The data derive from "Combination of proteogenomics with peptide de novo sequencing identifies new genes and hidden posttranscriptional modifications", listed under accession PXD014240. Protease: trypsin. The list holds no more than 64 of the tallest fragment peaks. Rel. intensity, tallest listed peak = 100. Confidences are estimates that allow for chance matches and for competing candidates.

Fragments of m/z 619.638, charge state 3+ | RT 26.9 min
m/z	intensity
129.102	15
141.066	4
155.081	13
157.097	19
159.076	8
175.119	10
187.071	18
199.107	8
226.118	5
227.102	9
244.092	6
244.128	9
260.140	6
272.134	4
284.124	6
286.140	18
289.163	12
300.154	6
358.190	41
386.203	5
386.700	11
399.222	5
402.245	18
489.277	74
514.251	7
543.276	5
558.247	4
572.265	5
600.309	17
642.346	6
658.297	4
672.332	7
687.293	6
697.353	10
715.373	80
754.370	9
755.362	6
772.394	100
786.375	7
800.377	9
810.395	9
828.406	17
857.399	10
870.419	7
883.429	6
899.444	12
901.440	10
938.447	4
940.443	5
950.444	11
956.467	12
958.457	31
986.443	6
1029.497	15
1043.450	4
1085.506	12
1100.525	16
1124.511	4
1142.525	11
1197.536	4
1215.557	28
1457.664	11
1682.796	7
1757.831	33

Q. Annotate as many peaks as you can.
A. 175.119 y1+; 289.163 y2+; 402.245 y3+; 489.277 y4+; 715.373 y6+; 358.190 y6++; 772.394 y7+; 386.700 y7++; 901.440 y8+; 958.457 y9+; 1029.497 y10+; 1100.525 y11+; 1215.557 y12+; 672.332 y13++; 1757.831 y17+; 157.097 b2+; 286.140 b3+; 399.222 b4+; 514.251 b5+; 642.346 b6+; 828.406 b8+; 899.444 b9+; 956.467 b10+; 1085.506 b11+; 1142.525 b12+; 1682.796 b17+; 272.134 y2-NH3+; 600.309 y5-H2O+; 755.362 y7-NH3+; 883.429 y8-H2O+; 940.443 y9-H2O+; 1197.536 y12-H2O+; 870.419 y17-H2O++; 810.395 b8-H2O+; 1124.511 b12-H2O+; 129.102 a2+; 155.081 internal GP; 159.076 internal GE-CO; 187.071 internal GE; 199.107 internal PE-CO; 227.102 internal PE; 244.092 internal GEG; 244.128 internal DK; 284.124 internal EGP; 300.154 internal GEL; 386.203 internal KN[+0.9840]AA

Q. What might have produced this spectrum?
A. VGELDKN[+0.9840]AAGEGPESINR, probability 99%

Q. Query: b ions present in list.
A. b2, b3, b4, b5, b6, b8, b9, b10, b11, b12 and b17.

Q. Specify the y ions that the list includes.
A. y1, y2, y3, y4, y6, y7, y8, y9, y10, y11, y12, y13 and y17.

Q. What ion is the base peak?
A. For m/z 772.394, the assignment is y7+: the last 7 residues (GPESINR), charge 1+.

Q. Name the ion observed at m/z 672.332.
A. That peak, m/z 672.332, is y13++: the last 13 residues (KNAAGEGPESINR), charge 2+.